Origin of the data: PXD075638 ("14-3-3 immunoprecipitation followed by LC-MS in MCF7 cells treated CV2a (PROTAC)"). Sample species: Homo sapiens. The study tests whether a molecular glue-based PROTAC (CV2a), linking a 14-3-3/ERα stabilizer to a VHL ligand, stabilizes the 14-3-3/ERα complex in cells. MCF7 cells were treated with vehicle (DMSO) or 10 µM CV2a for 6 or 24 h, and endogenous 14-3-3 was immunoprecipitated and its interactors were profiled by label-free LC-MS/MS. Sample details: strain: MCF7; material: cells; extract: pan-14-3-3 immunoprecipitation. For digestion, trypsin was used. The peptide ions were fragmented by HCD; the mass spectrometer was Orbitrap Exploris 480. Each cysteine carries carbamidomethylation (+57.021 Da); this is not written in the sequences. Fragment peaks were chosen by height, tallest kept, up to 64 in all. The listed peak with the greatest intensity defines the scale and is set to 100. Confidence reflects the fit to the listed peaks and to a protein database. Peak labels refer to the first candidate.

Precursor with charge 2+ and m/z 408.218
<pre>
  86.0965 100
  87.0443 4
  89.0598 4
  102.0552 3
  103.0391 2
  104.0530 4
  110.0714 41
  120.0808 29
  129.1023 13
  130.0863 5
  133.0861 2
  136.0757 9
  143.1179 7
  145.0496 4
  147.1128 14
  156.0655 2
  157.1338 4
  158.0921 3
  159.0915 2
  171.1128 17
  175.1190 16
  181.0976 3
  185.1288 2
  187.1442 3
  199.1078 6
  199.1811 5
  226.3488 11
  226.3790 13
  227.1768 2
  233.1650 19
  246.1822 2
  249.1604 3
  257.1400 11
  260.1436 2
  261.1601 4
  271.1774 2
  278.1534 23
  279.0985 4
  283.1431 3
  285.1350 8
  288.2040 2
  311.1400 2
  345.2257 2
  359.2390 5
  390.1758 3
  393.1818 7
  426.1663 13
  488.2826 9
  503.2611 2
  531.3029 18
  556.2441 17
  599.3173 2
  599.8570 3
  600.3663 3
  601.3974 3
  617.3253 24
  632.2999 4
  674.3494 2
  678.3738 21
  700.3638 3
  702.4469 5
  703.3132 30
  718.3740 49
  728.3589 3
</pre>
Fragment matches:
175.1190: y1
288.2040: y2
359.2390: y3
488.2826: y4
617.3253: y5
718.3740: y6
199.1078: b2
158.0921: y1-NH3
271.1774: y2-NH3
599.3173: y5-H2O
700.3638: y6-H2O
181.0976: b2-H2O
171.1128: a2
86.0965: imm(L/I)
102.0552: imm(E)
Sequences that fit: {"PTEEALR": "high"}
Modified residues: none; Calculated mass: 814.4185 Da; Matched intensity: 38%; Backbone bonds with an ion: 6 of 6; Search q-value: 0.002; Protein match: Plectin (PLEC, Q15149); Protein's organism: Homo sapiens; Specificity: one end was not made by the enzyme; Stretches of unproven order: none